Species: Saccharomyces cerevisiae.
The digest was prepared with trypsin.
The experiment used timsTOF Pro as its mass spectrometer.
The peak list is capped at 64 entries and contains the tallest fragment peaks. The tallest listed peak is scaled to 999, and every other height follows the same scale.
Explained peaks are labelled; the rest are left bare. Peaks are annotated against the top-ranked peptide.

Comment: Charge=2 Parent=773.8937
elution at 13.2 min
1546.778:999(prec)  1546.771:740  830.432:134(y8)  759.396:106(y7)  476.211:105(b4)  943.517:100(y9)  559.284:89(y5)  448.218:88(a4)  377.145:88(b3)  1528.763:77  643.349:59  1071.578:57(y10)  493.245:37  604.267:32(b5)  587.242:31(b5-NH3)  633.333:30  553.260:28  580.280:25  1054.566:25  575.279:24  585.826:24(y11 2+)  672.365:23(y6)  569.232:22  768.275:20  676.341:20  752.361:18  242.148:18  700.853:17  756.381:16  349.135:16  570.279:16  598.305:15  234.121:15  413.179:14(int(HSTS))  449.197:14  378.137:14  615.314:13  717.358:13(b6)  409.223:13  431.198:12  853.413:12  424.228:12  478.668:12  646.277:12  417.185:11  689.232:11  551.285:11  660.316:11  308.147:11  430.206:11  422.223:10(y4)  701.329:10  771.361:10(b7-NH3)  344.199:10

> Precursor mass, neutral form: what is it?
1545.773 Da, the result of (m/z minus 1.00728) times 2.

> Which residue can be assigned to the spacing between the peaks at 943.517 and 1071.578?
The residue matching the gap of 128.061 is glutamine (Q), residue mass 128.059.

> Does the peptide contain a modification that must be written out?
None to report.

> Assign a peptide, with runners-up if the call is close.
FDNVQLASLHSTSK (confidence 99%)